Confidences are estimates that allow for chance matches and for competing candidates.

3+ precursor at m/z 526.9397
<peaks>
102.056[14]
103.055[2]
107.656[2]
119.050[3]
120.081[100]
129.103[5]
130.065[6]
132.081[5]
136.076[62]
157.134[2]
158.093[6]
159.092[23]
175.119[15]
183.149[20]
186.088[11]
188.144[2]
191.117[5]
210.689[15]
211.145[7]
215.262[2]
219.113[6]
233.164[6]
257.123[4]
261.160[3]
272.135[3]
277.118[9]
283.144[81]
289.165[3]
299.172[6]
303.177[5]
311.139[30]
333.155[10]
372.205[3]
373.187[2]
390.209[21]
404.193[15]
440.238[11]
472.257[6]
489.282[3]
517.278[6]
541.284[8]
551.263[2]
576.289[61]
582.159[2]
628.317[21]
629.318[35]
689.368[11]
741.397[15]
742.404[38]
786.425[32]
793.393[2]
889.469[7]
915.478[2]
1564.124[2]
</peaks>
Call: FANAIFEPLWTNR, 99%
Mods: none
Formula: C75H107N19O19
Calculated mass: 1577.7991 Da
Precursor mass error: -1.1 ppm
Intensity explained: 52%
Bonds covered: 11 of 12
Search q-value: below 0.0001
Source protein: Glucose-6-phosphate 1-dehydrogenase (zwf, P54547)
Precursor neutral mass: 1577.797 Da
Peaks accounted for: 175.119 y1; 289.165 y2; 390.209 y3; 576.289 y4; 689.368 y5; 786.425 y6; 915.478 y7; 219.113 b2; 333.155 b3; 404.193 b4; 517.278 b5; 793.393 b7; 158.093 y1-NH3; 272.135 y2-NH3; 373.187 y3-NH3; 191.117 a2; 489.282 a5; 183.149 internal PL-CO; 186.088 internal AN; 211.145 internal PL; 233.164 internal IF-CO; 257.123 internal ANA; 261.160 internal IF; 277.118 internal FE; 299.172 internal NAI; 102.056 imm. E; 120.081 imm. F; 159.092 imm. W

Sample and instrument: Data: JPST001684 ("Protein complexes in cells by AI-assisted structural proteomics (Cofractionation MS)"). The sample derives from Bacillus subtilis subsp. subtilis str. 168. The study maps protein–protein interactions in Bacillus subtilis by combining in-cell crosslinking MS, co-fractionation MS and AlphaFold-Multimer structure prediction. In this co-fractionation dataset, lysates of cells crosslinked in vivo with DSSO and of untreated cells (three replicates each) were separated by size exclusion chromatography and fractions analysed by label-free LC-MS/MS to compare co-elution profiles. Conditions of this sample: strain: 168. The protein sample was treated with trypsin for digestion. Acquisition was done on Q Exactive.